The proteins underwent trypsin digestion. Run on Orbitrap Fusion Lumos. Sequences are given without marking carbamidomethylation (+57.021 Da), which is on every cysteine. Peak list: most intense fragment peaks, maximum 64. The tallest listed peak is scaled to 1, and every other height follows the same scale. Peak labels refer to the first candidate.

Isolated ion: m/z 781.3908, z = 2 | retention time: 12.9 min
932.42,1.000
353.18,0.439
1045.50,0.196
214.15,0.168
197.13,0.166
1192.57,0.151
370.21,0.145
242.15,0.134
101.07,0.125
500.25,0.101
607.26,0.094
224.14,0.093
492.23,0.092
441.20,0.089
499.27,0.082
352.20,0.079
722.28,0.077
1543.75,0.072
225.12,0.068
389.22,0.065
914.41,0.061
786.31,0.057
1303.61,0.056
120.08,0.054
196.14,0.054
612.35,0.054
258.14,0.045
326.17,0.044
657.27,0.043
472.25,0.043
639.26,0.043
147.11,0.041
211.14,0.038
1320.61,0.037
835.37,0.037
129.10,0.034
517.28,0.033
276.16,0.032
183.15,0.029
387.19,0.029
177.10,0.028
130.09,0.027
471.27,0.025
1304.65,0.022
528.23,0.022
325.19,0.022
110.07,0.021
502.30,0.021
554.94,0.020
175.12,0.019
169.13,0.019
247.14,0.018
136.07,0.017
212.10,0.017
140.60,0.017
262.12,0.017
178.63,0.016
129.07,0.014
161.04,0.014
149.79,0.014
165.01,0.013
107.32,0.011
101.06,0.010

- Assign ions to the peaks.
  101.07 a1
120.08 immonium F
129.10 y1-H2O
130.09 y1-NH3
147.11 y1
183.15 int(LP-CO)
211.14 int(LP)
214.15 a2
224.14 b2-H2O
225.12 b2-NH3
242.15 b2
258.14 y2-H2O
276.16 y2
326.17 int(PLD)
352.20 b3-H2O
353.18 b3-NH3
370.21 b3
387.19 y3-H2O
389.22 int(LQF)
441.20 int(PLDD)
492.23 y4
499.27 b4-H2O
500.25 b4-NH3
502.30 int(LQFL)
517.28 b4
528.23 int(PLDDS)
607.26 y5
612.35 b5-H2O
657.27 int(PLDDSE)
722.28 y6
835.37 y7
914.41 y8-H2O
932.42 y8
1045.50 y9
1192.57 y10
1303.61 y11-NH3
1320.61 y11

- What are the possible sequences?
  QLQFLPLDDSEEK (99%)